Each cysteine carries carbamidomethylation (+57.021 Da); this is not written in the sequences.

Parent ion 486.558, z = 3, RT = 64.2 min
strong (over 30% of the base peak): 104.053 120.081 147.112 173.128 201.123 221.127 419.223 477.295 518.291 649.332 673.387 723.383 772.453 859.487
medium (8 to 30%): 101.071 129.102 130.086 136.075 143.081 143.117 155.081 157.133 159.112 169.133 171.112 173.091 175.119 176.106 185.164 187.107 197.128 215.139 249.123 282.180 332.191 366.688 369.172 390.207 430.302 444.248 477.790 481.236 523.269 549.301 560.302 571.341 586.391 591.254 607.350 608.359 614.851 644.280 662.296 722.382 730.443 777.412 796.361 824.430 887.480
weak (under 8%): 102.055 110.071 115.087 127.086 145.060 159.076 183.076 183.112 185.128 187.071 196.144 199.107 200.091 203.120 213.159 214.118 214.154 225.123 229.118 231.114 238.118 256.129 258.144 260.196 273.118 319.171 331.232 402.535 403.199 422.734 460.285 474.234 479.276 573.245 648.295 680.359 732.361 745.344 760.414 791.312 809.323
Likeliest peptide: MGPTFGAM[Oxidation]MVSGQK
Assignment confidence: firm, 98%
Modified residues: oxidation on M8; Molecular formula: C61H100N16O19S3; Calculated mass: 1456.6513 Da; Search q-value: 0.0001; From protein: Thiamine thiazole synthase, chloroplastic (THI1, A0A176WS53); Protein positions: 306-319; Protein's organism: Marchantia polymorpha
Fragment assignments: 147.112 y1 | 332.191 y3 | 419.223 y4 | 518.291 y5 | 649.332 y6 | 796.361 y7 | 591.254 b6 | 662.296 b7 | 809.323 b8 | 129.102 y1-H2O | 130.086 y1-NH3 | 258.144 y2-NH3 | 573.245 b6-H2O | 644.280 b7-H2O | 791.312 b8-H2O | 238.118 GPT-H2O internal | 256.129 GPT internal | 273.118 SGQ internal | 403.199 GPTF internal | 474.234 PTFGA internal | 101.071 immonium Q | 104.053 immonium M | 120.081 immonium F
Probable second peptide in the scan: ISVLNDALK (2+, m/z 486.79): 201.123 b2 | 260.196 y2 | 331.232 y3 | 560.302 y5 | 673.387 y6 | 772.453 y7 | 859.487 y8

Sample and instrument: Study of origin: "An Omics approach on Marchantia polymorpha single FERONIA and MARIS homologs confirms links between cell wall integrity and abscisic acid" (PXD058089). The sample under study is from Marchantia polymorpha. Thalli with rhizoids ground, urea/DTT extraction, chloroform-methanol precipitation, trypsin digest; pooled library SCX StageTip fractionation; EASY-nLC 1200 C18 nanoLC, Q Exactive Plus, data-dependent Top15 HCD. Recorded for this sample: run type: fraction series; material: thallus with rhizoids; pooled conditions: Tak-1, Tak-2, Mpfer-1, Mpmri-1; extract: strong cation exchange fractionation; fraction: SCX fraction 7. Cleavage enzyme: trypsin. Spectra were acquired by HCD fragmentation; the instrument was Q Exactive Plus.